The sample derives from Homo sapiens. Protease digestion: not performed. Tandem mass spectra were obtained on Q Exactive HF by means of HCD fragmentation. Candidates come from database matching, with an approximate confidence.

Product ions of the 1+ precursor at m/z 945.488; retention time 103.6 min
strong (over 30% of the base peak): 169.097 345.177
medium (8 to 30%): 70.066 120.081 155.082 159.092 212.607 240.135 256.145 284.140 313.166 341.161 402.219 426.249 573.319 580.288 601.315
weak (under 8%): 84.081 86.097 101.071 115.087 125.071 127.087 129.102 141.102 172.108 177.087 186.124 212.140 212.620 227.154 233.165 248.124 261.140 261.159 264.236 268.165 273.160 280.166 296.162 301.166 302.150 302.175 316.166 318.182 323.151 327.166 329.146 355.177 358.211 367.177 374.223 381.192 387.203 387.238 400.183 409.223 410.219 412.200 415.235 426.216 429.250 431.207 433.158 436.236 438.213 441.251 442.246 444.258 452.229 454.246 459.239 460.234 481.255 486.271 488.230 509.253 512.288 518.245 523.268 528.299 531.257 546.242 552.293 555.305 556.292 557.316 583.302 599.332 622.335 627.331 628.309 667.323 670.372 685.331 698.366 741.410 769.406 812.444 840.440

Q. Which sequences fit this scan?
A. FLGPWPAAS
Confidence: 0.99
Also possible: none close

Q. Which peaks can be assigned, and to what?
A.
70.066	imm P
86.097	imm L/I
120.081	imm F
159.092	imm W
177.087	y2
233.165	a2
240.135	int. PAA
248.124	y3
261.159	b2
268.165	int. LGP
318.182	b3
327.166	y4-H2O
341.161	int. GPW
345.177	y4
355.177	int. WPA
381.192	int. PWP
387.238	a4
415.235	b4
426.216	int. WPAA
438.213	int. GPWP
452.229	int. PWPA
454.246	int. LGPW
523.268	int. PWPAA
531.257	y5
573.319	a5
583.302	b5-H2O
601.315	b5
628.309	y6
667.323	y7-H2O
670.372	a6
685.331	y7
698.366	b6
741.410	a7
769.406	b7
812.444	a8
840.440	b8

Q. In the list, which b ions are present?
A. b2, b3, b4, b5, b6, b7 and b8.

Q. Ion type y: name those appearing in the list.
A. y2, y3, y4, y5, y6 and y7.